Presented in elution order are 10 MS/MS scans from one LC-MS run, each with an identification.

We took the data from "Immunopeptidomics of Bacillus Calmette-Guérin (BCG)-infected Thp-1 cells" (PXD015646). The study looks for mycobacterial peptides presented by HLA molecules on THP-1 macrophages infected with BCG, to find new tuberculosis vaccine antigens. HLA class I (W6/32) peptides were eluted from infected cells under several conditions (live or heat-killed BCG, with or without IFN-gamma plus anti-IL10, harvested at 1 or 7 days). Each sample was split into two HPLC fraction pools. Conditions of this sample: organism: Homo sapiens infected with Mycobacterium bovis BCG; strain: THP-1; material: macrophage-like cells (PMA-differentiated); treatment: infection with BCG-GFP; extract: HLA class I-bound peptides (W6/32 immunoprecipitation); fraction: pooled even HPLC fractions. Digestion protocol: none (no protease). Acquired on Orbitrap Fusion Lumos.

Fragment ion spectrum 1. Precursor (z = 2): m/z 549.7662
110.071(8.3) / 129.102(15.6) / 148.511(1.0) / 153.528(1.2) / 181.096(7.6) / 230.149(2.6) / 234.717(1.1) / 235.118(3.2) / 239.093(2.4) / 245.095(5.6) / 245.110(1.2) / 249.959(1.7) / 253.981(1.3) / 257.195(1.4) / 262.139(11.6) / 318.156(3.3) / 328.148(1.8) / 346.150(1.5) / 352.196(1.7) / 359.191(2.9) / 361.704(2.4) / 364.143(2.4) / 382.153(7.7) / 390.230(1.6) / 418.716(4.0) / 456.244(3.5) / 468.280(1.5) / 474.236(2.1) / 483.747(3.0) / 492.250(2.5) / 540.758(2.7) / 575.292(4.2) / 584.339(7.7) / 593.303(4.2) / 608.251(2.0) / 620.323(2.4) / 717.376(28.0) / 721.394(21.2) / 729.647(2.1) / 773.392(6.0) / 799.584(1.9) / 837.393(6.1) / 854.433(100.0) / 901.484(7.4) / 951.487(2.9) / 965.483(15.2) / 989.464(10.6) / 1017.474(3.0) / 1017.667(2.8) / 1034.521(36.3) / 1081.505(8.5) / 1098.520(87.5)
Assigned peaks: y2 +KD = 262.139, y3 +K = 390.230, y5 +ET = 620.323, y6 +P = 717.376, y6^2+ = 359.191, y7 +H = 854.433, y8 +P = 951.487, b2 +M(+15.99)P = 245.095, b3 +H = 382.153, b5 +PE = 608.251, b7 +TK = 837.393, b8 +K = 965.483, y2-NH3 = 245.110, y7-H2O^2+ = 418.716, b2-CH4SO = 181.096, b3-CH4SO = 318.156, b3-H2O = 364.143, b6-H2O^2+ = 346.150, b7-CH4SO = 773.392, b8-CH4SO = 901.484, b8-H2O^2+ = 474.236, p-H2O^2+ = 540.758, p = 1098.520, int TK = 230.149, int PH = 235.118, int KK = 257.195, int PET = 328.148, int PETK = 456.244, int PETKK = 584.339, immonium H = 110.071
Potential peptides:
1. M(+15.99)PHPETKKD [99%]

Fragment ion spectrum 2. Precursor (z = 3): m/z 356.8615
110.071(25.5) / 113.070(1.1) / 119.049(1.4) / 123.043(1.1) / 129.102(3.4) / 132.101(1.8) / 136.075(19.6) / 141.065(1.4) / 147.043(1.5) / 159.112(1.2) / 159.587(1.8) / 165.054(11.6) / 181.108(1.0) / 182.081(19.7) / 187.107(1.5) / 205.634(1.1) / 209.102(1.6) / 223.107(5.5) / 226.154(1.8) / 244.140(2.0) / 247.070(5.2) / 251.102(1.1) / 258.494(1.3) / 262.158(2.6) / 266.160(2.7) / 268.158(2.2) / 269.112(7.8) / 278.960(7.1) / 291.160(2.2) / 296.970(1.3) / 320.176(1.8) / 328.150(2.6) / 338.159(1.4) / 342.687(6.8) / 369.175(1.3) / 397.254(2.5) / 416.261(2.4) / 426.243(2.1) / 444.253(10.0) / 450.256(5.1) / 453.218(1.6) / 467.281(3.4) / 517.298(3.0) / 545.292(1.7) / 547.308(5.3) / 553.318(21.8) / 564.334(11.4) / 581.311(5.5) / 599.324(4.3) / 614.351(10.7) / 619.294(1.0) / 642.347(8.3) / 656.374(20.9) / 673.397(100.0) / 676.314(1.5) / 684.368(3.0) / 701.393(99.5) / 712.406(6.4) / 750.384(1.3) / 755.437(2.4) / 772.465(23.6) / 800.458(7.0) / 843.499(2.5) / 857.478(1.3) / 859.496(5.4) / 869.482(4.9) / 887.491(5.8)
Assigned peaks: y1 +Y = 182.081, y2 +S = 269.112, y5 +GRV = 581.311, y5^2+ = 291.160, b6 = 545.292, b7 +R = 701.393, b8 +V = 800.458, b9 +S = 887.491, b9^2+ = 444.253, y2-H2O = 251.102, b7-NH3 = 684.368, b7-NH3^2+ = 342.687, b9-H2O = 869.482, a6 = 517.298, a7 = 673.397, a8 = 772.465, a9 = 859.496, immonium Y = 136.075
Potential peptides:
1. LSVTSGRVSY [98%]

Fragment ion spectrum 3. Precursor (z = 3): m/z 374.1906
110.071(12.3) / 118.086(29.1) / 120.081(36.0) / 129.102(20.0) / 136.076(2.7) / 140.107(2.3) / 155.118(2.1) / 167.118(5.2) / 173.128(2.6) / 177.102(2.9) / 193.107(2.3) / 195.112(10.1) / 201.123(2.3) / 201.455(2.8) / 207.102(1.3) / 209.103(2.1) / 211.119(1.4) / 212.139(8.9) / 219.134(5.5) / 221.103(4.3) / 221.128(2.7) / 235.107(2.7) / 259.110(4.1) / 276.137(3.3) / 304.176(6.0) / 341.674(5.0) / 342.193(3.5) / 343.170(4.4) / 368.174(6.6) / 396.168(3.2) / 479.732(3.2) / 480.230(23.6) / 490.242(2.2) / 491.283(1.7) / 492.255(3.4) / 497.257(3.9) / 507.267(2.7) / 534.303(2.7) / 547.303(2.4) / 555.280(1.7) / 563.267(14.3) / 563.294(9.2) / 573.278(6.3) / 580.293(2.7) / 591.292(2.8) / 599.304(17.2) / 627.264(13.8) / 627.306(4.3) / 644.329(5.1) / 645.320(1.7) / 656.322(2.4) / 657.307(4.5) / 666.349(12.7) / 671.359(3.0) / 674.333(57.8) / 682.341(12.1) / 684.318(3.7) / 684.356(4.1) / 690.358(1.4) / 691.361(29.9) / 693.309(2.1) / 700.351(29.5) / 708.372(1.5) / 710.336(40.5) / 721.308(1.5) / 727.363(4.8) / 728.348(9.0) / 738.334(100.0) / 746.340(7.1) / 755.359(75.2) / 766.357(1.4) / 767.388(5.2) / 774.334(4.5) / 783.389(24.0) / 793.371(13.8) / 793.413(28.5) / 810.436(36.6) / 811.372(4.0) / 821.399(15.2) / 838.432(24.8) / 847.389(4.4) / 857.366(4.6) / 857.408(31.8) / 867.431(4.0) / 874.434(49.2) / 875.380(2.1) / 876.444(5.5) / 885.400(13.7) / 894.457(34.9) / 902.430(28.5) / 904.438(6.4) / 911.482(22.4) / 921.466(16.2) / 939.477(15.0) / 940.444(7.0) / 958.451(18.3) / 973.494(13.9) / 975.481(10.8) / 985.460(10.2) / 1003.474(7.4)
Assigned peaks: y1 +V = 118.086, y2 +T = 219.134, y6 = 708.372, b2 +KM(+15.99) = 276.137, b3^2+ +H = 207.102, b6 +ARD = 755.359, b7 +F = 902.430, b8 +T = 1003.474, y2-H2O = 201.123, y6-H2O = 690.358, b2-CH4SO = 212.139, b2-NH3 = 259.110, b3-NH3 = 396.168, b6-CH4SO = 691.361, b6-NH3 = 738.334, b7-CH4SO = 838.432, b7-NH3 = 885.400, b8-CH4SO = 939.477, b8-H2O = 985.460, a6 = 727.363, a7 = 874.434, a8 = 975.481, int ARD = 343.170, int HARD = 480.230, int ARDF = 490.242, immonium H = 110.071, immonium F = 120.081
Potential peptides:
1. KM(+15.99)HARDFTV [99%]

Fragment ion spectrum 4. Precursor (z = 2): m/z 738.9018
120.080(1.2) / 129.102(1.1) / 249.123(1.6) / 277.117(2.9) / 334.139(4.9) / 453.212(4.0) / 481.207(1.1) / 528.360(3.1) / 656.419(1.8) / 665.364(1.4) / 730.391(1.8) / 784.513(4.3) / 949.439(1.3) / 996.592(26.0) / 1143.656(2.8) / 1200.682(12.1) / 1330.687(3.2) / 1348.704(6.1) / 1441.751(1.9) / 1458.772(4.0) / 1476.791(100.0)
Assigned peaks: y4 = 528.360, y5 +Q = 656.419, y6 +K = 784.513, y8 +PD = 996.592, y9 +F = 1143.656, y10 +G = 1200.682, y11^2+ +E = 665.364, b2 +FE = 277.117, b3 +G = 334.139, b4 +F = 481.207, b8 = 949.439, b11 +PRK = 1330.687, y1-H2O = 129.102, a2 = 249.123, a4 = 453.212, p-NH3^2+ = 730.391, p = 1476.791, immonium F = 120.080
Potential peptides:
1. FEGFPDKQPRKK [99%]

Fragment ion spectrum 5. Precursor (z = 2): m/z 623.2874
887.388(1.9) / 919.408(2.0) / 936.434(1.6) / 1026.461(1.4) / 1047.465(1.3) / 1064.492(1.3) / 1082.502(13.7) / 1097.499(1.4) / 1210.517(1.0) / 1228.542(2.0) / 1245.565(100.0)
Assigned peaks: y6 = 887.388, b7 = 936.434, b8 +Q = 1064.492, y7-NH3 = 1026.461, y8-NH3 = 1097.499, b7-NH3 = 919.408, b8-NH3 = 1047.465, p = 1245.565
Potential peptides:
1. MARYEREQY [90%]

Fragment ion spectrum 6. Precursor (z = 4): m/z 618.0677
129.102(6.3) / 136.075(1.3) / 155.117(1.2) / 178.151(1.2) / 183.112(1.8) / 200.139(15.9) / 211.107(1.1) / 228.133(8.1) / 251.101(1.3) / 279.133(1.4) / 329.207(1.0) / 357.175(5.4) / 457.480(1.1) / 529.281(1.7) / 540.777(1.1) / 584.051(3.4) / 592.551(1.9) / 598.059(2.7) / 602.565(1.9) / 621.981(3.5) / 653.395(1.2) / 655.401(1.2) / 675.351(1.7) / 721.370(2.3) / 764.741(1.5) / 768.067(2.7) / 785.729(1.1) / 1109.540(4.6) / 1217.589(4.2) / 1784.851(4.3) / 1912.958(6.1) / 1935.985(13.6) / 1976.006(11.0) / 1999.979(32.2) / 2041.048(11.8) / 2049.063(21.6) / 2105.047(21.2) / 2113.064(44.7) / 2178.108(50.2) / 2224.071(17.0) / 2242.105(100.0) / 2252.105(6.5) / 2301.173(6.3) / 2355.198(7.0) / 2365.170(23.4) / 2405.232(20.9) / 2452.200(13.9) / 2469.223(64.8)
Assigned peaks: y10 = 1109.540, y15 = 1784.851, y16 +K = 1912.958, y17 +S = 1999.979, y18 +L = 2113.064, y19 +E = 2242.105, y20 +L = 2355.198, y20^3+ = 785.729, b2 +NL = 228.133, b3 +E = 357.175, y17-CH4SO = 1935.985, y18-CH4SO = 2049.063, y19-CH4SO = 2178.108, b2-NH3 = 211.107, a2 = 200.139, p = 2469.223
Potential peptides:
1. NLELSKFRM(+15.99)PQPSSGRESPRH [90%]

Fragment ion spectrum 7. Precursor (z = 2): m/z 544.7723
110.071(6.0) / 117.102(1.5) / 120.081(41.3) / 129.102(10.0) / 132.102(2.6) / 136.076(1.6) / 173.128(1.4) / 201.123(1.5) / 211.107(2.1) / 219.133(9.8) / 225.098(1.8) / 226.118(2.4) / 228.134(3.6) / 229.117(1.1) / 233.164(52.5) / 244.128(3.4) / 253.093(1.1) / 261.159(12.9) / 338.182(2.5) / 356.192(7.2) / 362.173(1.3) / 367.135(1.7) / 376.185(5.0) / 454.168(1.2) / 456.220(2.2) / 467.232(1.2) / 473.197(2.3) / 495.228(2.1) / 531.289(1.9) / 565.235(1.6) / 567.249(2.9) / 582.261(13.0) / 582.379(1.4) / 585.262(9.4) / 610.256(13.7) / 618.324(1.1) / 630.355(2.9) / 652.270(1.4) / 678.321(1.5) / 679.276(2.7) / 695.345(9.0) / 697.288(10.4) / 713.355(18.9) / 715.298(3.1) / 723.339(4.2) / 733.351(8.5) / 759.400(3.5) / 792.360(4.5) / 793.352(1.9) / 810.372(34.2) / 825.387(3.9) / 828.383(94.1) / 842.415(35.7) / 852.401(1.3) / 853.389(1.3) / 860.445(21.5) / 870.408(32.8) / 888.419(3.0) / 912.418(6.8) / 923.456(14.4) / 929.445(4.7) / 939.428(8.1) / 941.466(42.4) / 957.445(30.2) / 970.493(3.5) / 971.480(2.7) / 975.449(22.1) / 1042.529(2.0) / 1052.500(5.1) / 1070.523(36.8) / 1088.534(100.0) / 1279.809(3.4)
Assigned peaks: y1 +L = 132.102, y2 +S = 219.133, y3 +H = 356.192, y5 +ND = 585.262, y6 +K = 713.355, y7 +D = 828.383, y8 +L = 941.466, b2 +FL = 261.159, b3 +D = 376.185, b5 +KN = 618.324, b6 +D = 733.351, b7 +H = 870.408, b8 +S = 957.445, y2-H2O = 201.123, y3-H2O = 338.182, y5-H2O = 567.249, y6-H2O = 695.345, y7-H2O = 810.372, y8-H2O = 923.456, b4-NH3^2+ = 244.128, b7-H2O = 852.401, b7-NH3 = 853.389, b8-H2O = 939.428, a2 = 233.164, a7 = 842.415, a8 = 929.445, p = 1088.534, int HS = 225.098, int LD = 229.117, int DH = 253.093, int NDH = 367.135, int NDHS = 454.168, int DKND = 473.197, int KNDH = 495.228, immonium H = 110.071, immonium F = 120.081
Potential peptides:
1. FLDKNDHSL [99%]

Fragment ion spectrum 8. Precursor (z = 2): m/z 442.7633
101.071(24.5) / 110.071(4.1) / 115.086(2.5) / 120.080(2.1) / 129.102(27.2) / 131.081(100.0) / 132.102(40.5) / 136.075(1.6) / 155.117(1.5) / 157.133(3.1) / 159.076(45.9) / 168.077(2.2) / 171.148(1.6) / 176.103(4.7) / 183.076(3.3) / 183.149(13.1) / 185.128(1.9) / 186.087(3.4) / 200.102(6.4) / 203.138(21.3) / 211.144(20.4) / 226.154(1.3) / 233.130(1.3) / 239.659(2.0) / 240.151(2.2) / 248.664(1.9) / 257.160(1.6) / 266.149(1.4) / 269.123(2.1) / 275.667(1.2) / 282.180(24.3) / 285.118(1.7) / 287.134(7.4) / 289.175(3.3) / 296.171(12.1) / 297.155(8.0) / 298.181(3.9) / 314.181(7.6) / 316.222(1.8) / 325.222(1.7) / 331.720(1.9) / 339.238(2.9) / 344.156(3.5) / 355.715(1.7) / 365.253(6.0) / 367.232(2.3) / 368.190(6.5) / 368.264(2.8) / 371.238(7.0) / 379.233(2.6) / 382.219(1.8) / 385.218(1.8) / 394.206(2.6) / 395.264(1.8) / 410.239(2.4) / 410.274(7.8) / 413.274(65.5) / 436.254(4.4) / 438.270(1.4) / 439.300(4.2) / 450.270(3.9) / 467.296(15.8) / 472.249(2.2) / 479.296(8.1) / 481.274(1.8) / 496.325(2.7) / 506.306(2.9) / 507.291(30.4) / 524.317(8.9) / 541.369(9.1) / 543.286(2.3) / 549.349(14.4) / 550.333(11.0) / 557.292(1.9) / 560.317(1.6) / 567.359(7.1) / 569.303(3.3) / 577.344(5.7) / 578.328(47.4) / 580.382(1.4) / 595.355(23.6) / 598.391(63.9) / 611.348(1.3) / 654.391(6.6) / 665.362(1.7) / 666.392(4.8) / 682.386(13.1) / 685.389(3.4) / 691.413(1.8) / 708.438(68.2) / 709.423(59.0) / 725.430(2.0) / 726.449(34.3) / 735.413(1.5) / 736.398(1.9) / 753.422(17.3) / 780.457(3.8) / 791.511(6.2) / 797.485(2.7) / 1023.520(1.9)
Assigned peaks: y1 +L = 132.102, y2 +A = 203.138, y3 +L = 316.222, y4 +P = 413.274, y5 +K = 541.369, y6 +G = 598.391, y7 +Q = 726.449, y8 +A = 797.485, b2 +SA = 159.076, b3 +Q = 287.134, b4 +G = 344.156, b5 +K = 472.249, b6 +P = 569.303, b7 +L = 682.386, b8 +A = 753.422, y2-H2O = 185.128, y4-H2O = 395.264, y7-NH3 = 709.423, y8-NH3 = 780.457, b3-H2O = 269.123, b7-NH3 = 665.362, b8-H2O = 735.413, b8-NH3 = 736.398, a2 = 131.081, a7 = 654.391, a8 = 725.430, int PL-CO = 183.149, int QG = 186.087, int AQ = 200.102, int PL = 211.144, int KP = 226.154, int PLA = 282.180, int QGK = 314.181, int KPL = 339.238, int AQGK = 385.218, int KPLA = 410.274, immonium Q = 101.071
Potential peptides:
1. SAQGKPLAL [99%]

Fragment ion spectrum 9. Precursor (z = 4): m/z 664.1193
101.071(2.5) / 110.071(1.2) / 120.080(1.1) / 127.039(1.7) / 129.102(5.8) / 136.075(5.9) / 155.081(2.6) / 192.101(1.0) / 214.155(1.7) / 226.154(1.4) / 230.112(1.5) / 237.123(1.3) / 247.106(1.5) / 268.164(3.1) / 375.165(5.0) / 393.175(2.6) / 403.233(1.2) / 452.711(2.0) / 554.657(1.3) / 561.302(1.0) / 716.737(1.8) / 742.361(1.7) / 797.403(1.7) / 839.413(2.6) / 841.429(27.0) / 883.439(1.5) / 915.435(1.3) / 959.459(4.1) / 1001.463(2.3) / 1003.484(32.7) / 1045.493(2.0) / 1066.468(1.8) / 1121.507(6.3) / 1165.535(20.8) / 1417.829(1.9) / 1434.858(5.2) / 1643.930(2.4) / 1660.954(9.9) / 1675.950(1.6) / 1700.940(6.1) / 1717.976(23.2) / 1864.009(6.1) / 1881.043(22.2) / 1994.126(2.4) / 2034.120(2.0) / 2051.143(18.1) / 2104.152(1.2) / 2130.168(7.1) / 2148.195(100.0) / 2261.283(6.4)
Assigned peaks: y13 = 1434.858, y15 +PE = 1660.954, y16 +G = 1717.976, y17 +Y = 1881.043, y18 +L = 1994.126, y19 +G = 2051.143, y20 +P = 2148.195, y20^3+ = 716.737, y21 +I = 2261.283, b3 +YTQ = 393.175, y13-NH3 = 1417.829, y15-NH3 = 1643.930, y16-NH3 = 1700.940, y17-NH3 = 1864.009, y19-NH3 = 2034.120, y20-H2O = 2130.168, b2-H2O = 247.106, b3-H2O = 375.165, a2 = 237.123, int PG = 155.081, int TQ = 230.112, int IPG = 268.164, immonium Q = 101.071, immonium Y = 136.075
Potential peptides:
1. YTQIPGLYGPEGILPARRTLRPQG [90%]

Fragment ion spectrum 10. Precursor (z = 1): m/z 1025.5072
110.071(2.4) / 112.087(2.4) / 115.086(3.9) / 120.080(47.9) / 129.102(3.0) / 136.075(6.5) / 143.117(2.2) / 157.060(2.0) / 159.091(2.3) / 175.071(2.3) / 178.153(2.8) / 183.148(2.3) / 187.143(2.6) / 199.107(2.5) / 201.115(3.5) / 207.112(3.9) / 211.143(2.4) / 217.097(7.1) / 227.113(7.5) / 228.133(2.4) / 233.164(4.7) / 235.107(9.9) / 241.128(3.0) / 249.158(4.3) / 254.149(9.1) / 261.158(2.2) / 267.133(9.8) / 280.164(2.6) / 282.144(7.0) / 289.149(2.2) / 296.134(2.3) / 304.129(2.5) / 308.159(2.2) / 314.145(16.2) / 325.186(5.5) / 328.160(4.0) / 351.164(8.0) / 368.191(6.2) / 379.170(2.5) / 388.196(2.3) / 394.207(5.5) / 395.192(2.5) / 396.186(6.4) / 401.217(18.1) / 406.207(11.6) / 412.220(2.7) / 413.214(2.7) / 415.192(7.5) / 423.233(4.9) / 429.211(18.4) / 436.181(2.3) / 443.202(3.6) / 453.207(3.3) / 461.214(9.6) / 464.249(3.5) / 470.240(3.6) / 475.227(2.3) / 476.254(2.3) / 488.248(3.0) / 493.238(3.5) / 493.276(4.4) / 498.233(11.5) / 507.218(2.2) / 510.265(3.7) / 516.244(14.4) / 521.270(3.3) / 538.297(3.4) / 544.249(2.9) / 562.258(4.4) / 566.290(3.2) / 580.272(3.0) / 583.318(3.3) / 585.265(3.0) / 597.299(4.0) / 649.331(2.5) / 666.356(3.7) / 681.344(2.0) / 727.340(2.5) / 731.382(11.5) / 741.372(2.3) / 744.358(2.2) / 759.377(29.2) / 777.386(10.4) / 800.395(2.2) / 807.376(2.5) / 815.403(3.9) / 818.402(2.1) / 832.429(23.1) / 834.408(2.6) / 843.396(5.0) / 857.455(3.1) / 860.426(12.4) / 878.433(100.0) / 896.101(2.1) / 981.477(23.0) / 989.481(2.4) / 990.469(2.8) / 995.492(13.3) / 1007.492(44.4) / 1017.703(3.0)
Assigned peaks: y2 +TF = 267.133, y3 +R = 423.233, y4 +S = 510.265, y5 +S = 597.299, y6 +F = 744.358, y7 +I = 857.455, b3 +(-17.03)-QGI = 282.144, b4 +F = 429.211, b5 +S = 516.244, b7 +SR = 759.377, b8 +T = 860.426, y4-NH3 = 493.238, y5-NH3 = 580.272, y6-NH3 = 727.340, b5-H2O = 498.233, b6-H2O = 585.265, b7-H2O = 741.372, b8-NH3 = 843.396, a3 = 254.149, a4 = 401.217, a5 = 488.248, a7 = 731.382, a8 = 832.429, p-H2O = 1007.492, immonium R-NH3 = 112.087, immonium F = 120.080
Potential peptides:
1. (-17.03)-QGIFSSRTF [99%]